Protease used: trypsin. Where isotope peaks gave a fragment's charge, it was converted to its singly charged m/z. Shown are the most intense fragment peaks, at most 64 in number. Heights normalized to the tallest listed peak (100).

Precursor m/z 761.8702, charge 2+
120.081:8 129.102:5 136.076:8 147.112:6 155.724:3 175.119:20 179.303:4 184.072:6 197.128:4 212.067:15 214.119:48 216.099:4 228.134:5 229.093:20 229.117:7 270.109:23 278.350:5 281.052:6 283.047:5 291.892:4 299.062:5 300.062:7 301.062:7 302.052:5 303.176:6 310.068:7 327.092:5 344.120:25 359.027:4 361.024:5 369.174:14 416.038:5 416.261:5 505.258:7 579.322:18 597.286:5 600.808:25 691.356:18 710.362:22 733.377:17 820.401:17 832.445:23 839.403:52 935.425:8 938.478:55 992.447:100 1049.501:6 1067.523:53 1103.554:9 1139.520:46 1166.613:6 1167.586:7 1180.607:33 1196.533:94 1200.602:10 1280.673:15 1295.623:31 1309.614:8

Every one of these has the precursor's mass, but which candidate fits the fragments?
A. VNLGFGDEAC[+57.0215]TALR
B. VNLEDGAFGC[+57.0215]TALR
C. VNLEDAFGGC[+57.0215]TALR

Candidate A. Totals of matched b and y ions: 9 for A, 4 for B and 4 for C.

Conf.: 0.99
Peak annotations:
- 120.081: imm(F)
- 175.119: y1
- 214.119: b2
- 691.356: y6
- 820.401: y7
- 935.425: y8
- 992.447: y9
- 1139.520: y10
- 1196.533: y11
- 1309.614: y12